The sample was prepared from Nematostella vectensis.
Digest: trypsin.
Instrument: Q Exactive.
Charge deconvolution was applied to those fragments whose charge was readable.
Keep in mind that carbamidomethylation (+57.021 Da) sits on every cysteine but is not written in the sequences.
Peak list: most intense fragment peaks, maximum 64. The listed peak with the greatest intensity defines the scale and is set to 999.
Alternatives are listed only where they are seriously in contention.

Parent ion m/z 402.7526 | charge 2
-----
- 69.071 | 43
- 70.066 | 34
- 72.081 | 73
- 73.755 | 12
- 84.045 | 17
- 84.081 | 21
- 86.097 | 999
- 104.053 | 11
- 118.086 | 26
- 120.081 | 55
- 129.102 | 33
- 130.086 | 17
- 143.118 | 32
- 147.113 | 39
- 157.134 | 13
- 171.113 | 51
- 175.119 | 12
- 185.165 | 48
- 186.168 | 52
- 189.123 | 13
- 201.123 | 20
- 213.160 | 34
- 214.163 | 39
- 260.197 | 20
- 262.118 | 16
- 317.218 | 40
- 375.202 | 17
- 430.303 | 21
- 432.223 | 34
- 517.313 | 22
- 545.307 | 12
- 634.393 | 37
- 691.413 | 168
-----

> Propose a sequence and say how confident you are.
LGGLFKGL - strong, 85%

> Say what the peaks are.
189.123 is y2, 317.218 is y3, 634.393 is y6, 691.413 is y7, 171.113 is b2, 143.118 is a2, 375.202 is internal-GGLF, 84.081 is immonium K-17, 86.097 is immonium L/I, 120.081 is immonium F